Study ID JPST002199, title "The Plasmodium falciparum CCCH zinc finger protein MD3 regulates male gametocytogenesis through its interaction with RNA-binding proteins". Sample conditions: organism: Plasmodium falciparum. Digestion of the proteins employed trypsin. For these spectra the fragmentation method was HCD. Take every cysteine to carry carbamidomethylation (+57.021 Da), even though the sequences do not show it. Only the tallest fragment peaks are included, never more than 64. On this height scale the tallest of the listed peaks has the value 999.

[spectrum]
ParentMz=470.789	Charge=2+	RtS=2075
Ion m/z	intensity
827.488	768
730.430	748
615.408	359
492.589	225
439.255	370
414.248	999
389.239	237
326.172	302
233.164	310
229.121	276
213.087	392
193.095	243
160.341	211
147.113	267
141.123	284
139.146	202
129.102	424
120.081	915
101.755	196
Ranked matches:
1. IPDILLEK	99%
Modifications: none; Calculated mass: 939.5641 Da; Intensity explained: 67%; Cleavages seen: 6 of 7; Observed mass: 939.563 Da
Peaks accounted for: y1-H2O (129.102), y1 (147.113), int(PD) (213.087), int(DI) (229.121), b3 (326.172), y3 (389.239), y7 2+ (414.248), b4 (439.255), y5 (615.408), y6 (730.430), y7 (827.488)